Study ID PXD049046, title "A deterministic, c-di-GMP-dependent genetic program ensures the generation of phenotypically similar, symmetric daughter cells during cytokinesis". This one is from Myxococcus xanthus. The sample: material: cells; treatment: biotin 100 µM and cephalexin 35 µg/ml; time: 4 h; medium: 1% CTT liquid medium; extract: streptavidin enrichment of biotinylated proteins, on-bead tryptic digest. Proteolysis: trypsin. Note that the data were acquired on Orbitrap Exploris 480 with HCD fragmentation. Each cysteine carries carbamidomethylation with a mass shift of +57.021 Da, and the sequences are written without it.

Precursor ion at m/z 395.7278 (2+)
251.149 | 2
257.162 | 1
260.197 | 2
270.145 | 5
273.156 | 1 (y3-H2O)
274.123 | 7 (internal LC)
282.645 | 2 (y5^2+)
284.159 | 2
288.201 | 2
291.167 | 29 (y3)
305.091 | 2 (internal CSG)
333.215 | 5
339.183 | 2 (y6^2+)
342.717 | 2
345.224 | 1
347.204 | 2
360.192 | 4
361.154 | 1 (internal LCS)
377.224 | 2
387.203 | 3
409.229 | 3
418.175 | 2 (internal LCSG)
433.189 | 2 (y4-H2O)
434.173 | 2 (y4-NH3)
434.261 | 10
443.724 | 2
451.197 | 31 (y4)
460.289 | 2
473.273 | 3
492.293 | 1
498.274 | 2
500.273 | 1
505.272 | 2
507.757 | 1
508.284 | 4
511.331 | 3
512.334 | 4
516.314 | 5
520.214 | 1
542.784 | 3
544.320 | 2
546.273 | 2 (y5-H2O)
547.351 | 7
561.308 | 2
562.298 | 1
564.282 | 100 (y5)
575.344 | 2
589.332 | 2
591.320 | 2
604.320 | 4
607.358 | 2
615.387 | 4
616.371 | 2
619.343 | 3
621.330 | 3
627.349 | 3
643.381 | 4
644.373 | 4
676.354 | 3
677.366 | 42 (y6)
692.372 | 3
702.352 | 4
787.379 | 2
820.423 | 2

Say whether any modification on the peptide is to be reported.
Negative.

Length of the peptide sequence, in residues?
A total of 7 residues.

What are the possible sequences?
{"LLLCSGK": "good"}

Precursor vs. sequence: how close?
The theoretical m/z is 395.7282, which gives an error of -1.0 ppm.

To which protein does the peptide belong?
oxoglutarate dehydrogenase (succinyl-transferring) (HNV28_35180, A0A7Y4IQK5), residues 838 to 844 (not unique: other genes encoding it, 1).

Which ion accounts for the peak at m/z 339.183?
Identity of m/z 339.183: y6^2+ - the last 6 residues (LLCSGK), charge 2+.